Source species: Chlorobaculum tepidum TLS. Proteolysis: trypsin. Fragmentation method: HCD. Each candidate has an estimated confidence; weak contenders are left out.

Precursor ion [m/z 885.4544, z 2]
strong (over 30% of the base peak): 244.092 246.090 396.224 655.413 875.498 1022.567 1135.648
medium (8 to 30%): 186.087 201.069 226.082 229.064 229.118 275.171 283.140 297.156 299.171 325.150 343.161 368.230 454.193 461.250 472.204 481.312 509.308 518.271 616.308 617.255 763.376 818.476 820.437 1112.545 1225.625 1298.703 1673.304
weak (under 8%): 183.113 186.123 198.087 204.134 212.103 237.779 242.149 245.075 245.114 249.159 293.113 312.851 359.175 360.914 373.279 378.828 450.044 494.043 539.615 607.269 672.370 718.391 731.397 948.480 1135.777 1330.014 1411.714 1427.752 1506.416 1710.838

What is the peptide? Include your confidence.
1. ENVEYIFGYPGGALLK [90%]

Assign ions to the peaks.
186.087 -> GGA internal | 212.103 -> PGG internal | 226.082 -> b2-18 | 229.118 -> VE internal | 242.149 -> GAL internal | 244.092 -> b2 | 283.140 -> PGGA internal | 293.113 -> EY internal | 299.171 -> GGAL internal | 325.150 -> b3-18 | 343.161 -> b3 | 373.279 -> y3 | 396.224 -> PGGAL internal | 454.193 -> b4-18 | 472.204 -> b4 | 509.308 -> PGGALL internal | 617.255 -> b5-18 | 655.413 -> y7 | 818.476 -> y8 | 875.498 -> y9 | 1022.567 -> y10 | 1135.648 -> y11 | 1298.703 -> y12 | 1427.752 -> y13
Likely also present: MNIGQLYETSLGWAGK, charge 2, m/z 884.44; its peaks: 204.134 -> y2 | 246.090 -> b2 | 275.171 -> y3 | 359.175 -> b3 | 461.250 -> y4 | 518.271 -> y5 | 718.391 -> y7 | 948.480 -> y9